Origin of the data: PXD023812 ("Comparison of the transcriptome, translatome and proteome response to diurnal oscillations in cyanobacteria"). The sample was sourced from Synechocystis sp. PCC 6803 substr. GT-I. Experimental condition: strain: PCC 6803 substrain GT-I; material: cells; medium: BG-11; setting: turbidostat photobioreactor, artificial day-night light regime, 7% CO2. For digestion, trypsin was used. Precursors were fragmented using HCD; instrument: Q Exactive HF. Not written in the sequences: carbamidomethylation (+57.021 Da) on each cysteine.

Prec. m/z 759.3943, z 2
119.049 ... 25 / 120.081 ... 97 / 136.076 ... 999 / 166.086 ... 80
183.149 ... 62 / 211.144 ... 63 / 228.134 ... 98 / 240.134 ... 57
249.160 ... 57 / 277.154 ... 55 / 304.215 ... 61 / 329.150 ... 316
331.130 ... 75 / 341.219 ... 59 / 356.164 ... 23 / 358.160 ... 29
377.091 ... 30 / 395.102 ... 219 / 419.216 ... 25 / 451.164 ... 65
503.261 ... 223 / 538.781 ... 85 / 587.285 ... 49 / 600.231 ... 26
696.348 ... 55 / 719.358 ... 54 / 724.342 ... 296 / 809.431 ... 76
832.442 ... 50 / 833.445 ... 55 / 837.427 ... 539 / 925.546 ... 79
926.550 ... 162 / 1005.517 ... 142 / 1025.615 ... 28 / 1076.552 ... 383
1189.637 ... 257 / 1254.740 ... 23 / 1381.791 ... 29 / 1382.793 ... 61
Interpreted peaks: {"166.086": "y1 +F", "329.150": "y2 +Y", "211.144": "b2 +[Delta:H(2)C(2)]-IA", "587.285": "b5 +NFD", "724.342": "b6 +H", "837.427": "b7 +L", "419.216": "b7²⁺", "1005.517": "b9 +PA", "503.261": "b9²⁺", "1076.552": "b10 +A", "538.781": "b10²⁺", "1189.637": "b11 +L", "183.149": "a2", "696.348": "a6", "809.431": "a7", "240.134": "internal-PAA", "249.160": "internal-LY-CO", "277.154": "internal-LY", "120.081": "immonium F", "136.076": "immonium Y"}
Best hit: [Delta:H(2)C(2)]-IANFDHLPAALYF - 85% or anything else - 15%
Modifications: an acetaldehyde adduct on the N-terminus
Theoretical neutral mass: 1516.7715 Da
Precursor error: +1.7 ppm
Matched intensity: 76%
Backbone bonds with an ion: 8 of 12
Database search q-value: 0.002
Precursor neutral mass: 1516.774 Da